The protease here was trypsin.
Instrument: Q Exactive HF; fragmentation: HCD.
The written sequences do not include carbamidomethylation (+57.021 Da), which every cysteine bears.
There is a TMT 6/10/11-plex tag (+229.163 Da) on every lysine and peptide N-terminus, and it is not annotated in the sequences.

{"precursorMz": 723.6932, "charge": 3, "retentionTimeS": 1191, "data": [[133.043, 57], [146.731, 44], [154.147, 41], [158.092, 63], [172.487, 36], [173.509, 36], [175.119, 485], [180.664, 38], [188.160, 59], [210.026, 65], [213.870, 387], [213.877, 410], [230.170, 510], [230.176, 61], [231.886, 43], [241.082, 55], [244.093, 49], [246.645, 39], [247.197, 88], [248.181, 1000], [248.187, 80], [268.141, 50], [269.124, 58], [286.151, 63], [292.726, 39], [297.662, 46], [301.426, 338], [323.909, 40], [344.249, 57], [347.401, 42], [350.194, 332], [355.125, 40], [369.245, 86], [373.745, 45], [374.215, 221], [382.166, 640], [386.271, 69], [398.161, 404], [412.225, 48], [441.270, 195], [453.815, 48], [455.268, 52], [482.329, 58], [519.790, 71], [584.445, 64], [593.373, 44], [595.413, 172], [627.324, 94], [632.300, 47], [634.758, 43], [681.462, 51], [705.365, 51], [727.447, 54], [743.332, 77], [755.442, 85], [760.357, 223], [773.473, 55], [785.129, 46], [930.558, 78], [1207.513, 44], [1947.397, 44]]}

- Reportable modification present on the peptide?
  The answer is no.

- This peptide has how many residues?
  It has 15 residues.

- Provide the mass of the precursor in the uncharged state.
  2168.058 Da, found by subtracting 1.00728 from the m/z and multiplying the difference by 3.

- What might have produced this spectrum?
  RILCHEQQDQEEAQR, 0.99

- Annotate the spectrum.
  immonium C(cam) 133.043 | y1-NH3 158.092 | y1 175.119 | tag ion 230.170 | y2-NH3 286.151 | y3 374.215 | b1 386.271 | b5 2+ 455.268 | b2-NH3 482.329 | b6 2+ 519.790 | a3 584.445 | b3-NH3 595.413 | y5 632.300 | b9 2+ 705.365 | y6-NH3 743.332 | b4-NH3 755.442 | y6 760.357

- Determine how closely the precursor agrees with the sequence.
  Since the calculated m/z is 723.6938, the error works out to -0.8 ppm.

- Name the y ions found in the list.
  y1, y3, y5 and y6.